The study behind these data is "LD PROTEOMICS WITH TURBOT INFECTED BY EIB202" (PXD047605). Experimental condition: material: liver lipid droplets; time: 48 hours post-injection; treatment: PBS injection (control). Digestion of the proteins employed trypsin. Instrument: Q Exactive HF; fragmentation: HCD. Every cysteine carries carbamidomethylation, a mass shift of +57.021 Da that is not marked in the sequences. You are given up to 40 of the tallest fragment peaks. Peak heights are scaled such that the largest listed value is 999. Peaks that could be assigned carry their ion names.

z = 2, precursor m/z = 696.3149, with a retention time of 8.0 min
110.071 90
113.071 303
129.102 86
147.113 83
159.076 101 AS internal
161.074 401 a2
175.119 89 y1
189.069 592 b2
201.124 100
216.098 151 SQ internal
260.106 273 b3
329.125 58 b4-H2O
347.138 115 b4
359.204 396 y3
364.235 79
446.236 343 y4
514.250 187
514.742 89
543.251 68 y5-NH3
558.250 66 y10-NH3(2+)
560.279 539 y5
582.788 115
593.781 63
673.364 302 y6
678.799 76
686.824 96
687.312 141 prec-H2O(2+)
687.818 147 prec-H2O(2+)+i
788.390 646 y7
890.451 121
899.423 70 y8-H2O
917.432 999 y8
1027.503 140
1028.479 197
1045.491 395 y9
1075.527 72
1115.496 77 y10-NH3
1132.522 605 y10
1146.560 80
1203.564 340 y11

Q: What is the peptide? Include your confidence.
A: GMASQEDINSPSR (prob. 99%)

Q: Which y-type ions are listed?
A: y1, y3, y4, y5, y6, y7, y8, y9, y10 and y11.

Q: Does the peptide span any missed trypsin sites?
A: No missed cleavages.